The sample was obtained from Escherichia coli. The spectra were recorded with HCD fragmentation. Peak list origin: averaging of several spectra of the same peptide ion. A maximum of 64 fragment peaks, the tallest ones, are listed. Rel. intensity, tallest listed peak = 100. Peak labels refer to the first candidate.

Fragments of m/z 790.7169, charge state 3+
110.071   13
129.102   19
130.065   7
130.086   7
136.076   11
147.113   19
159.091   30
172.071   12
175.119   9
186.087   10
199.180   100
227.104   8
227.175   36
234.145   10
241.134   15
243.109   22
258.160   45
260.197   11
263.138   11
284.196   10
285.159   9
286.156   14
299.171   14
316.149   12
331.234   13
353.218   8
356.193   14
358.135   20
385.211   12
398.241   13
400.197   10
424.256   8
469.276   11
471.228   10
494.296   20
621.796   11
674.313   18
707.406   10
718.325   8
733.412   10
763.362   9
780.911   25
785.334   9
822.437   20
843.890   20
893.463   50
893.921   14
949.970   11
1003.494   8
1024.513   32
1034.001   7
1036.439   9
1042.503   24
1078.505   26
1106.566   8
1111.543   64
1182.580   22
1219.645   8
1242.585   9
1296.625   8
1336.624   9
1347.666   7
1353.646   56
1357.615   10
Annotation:
110.071 Imm-H
129.102 y1-H2O
130.086 y1-NH3
147.113 y1
159.091 Imm-W
258.160 a2
284.196 int. ALV
286.156 b2
316.149 int. VSE
621.796 y10++
843.890 y14++
949.970 y16++
1034.001 y18-H2O++
1111.543 b10-NH3
1242.585 y10
1357.615 y11
Interpretation: WVN[Deamidated]ALVSELN[Deamidated]DKEQHGSQWK (0.90)
Calculated mass: 2369.1288 Da
Intensity explained: 27%
Order not shown by the fragments: W1-V2, N3-A4, L5-V6, S7-L9, D11-W19